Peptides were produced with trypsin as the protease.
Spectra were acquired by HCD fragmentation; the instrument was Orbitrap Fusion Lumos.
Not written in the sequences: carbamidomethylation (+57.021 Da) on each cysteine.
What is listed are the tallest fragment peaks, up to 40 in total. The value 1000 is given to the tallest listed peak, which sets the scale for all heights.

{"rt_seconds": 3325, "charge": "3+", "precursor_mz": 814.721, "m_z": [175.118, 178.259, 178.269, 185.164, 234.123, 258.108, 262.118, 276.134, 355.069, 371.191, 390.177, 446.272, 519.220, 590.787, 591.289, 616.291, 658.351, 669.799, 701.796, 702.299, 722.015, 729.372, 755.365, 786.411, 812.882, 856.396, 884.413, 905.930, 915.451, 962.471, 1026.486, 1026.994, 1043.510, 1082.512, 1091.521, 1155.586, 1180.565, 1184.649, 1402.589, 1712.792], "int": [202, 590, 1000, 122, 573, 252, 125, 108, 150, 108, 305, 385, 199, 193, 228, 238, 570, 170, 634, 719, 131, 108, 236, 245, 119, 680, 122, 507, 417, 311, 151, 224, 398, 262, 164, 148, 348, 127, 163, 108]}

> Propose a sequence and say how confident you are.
{"NFQELVSDSELHQEQPDTLGR": "99%"}

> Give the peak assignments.
856.396 (y15++), 234.123 (a2), 658.351 (y6), 905.930 (y16++), 915.451 (y8), 1043.510 (y9), 446.272 (y4), 1180.565 (y10), 962.471 (y17++), 390.177 (b3), 1082.512 (y19-NH3++), 258.108 (QE internal), 786.411 (y7), 755.365 (y13++), 591.289 (y10++ 13C), 1026.994 (y18++), 175.118 (y1), 519.220 (b4), 590.787 (y10++), 1026.486 (y9-NH3), 262.118 (b2), 812.882 (y14++), 371.191 (QEL internal), 276.134 (FQ internal)

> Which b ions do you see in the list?
b2, b3 and b4.

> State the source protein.
Reticulon (RTN3, A0A2I3LIZ9, Papio anubis), residues 554 to 574.

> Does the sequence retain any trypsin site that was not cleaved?
None present.

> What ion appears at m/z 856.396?
m/z: 856.396 | Ion: y15++ | Description: the last 15 residues (SDSELHQEQPDTLGR), charge 2+